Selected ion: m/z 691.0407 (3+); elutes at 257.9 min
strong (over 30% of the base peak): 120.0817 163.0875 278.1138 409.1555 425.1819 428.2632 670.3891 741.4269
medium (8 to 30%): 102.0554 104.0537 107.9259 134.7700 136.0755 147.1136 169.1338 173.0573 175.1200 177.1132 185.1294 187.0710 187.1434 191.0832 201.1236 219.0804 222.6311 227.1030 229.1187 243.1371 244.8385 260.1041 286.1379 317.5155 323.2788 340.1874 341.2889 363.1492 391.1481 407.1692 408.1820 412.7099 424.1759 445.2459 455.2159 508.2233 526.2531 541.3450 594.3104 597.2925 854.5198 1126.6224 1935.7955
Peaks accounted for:
102.0554: immonium E
104.0537: immonium M
120.0817: immonium F
163.0875: a(1)+
175.1200: y(1)+
185.1294: int. AL
191.0832: b(1)+
201.1236: int. EV-CO
219.0804: int. SM
227.1030: int. PE
229.1187: int. EV
260.1041: b(2)-H2O+
278.1138: b(2)+
340.1874: int. LPE
391.1481: b(3)-H2O+
409.1555: b(3)+
428.2632: y(4)+
455.2159: int. PEVE
508.2233: b(4)+
526.2531: int. PEVEA
541.3450: y(5)+
597.2925: int. PEVEAA
670.3891: y(6)+
741.4269: y(7)+
854.5198: y(8)+
Putative peptide: (+43.01)-FSMVLPEVEAALAEIPGVR
Confidence in the match: near certain, 99%
Close rivals: none found
Monoisotopic mass: 2070.0820 Da
Precursor mass error: +8.8 ppm
From protein: Isochorismatase domain-containing protein 1 (ISOC1, Q96CN7)
Species: Homo sapiens
Observed mass: 2070.100 Da
Stretches of unproven order: L5-A11, P16-V18

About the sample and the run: Organism: Homo sapiens. Sample conditions: material: cell line; strain: IGROV1. Proteolysis: trypsin. The data were collected using HCD fragmentation.